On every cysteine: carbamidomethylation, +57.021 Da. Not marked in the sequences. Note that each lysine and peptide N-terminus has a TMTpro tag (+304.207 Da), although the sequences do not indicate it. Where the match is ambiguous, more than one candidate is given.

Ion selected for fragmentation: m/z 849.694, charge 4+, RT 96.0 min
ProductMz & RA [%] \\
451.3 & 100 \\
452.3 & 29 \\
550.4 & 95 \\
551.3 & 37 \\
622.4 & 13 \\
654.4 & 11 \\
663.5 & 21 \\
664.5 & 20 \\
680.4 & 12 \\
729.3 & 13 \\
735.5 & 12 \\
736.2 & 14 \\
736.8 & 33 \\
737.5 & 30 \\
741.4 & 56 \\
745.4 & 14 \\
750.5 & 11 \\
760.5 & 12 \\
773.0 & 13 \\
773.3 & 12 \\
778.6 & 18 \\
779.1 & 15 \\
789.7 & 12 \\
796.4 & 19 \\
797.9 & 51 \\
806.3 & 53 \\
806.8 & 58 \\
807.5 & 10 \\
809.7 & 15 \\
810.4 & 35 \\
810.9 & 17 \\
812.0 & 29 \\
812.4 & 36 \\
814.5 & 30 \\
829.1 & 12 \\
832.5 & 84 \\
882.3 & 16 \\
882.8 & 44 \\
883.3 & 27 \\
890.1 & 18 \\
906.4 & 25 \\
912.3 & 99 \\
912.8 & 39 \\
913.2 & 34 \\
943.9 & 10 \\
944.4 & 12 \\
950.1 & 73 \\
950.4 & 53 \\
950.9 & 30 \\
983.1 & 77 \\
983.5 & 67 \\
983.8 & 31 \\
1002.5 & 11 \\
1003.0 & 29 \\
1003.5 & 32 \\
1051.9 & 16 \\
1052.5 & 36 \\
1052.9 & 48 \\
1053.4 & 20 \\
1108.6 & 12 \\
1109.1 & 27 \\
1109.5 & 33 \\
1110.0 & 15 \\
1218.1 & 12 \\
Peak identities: y1 451.3; y2 550.4; y3 663.5; y6 906.4; y13++ 796.4; b3 654.4; b16++ 1052.5; b17++ 1108.6; b15++ or y8-H2O 1002.5; y1 isotope 452.3; y2 isotope 551.3
Candidate peptides: {"TFTEETETDLFGEQAVLCGGTAALVK": 0.90}
Elemental formula: C137[13C]14H241N31[15N]4O50S
Monoisotopic mass: 3394.7463 Da
Bond coverage: 8 of 25
Protein match: Ketol-acid reductoisomerase (NADP(+)) (ilvC, A0ABY3WLM2)
Residues: 183-208
Termini: one end was not made by the enzyme
Order not fixed by the main ion series: T1-T3, E4-E13, Q14-V16, C18-G20, T21-A23

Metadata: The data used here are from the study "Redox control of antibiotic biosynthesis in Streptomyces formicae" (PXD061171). Taxonomy: Streptomyces formicae. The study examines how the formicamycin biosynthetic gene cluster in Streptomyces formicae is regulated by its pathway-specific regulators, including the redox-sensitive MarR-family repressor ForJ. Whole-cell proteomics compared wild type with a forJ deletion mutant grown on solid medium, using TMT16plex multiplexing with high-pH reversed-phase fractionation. The sample: material: whole-cell biomass; medium: SFM agar; time: 5 days growth. Proteins were subjected to digestion with trypsin. For these measurements the instrument was Orbitrap Eclipse and fragmentation was done by CID. Fragment tolerance: 0.5 m/z.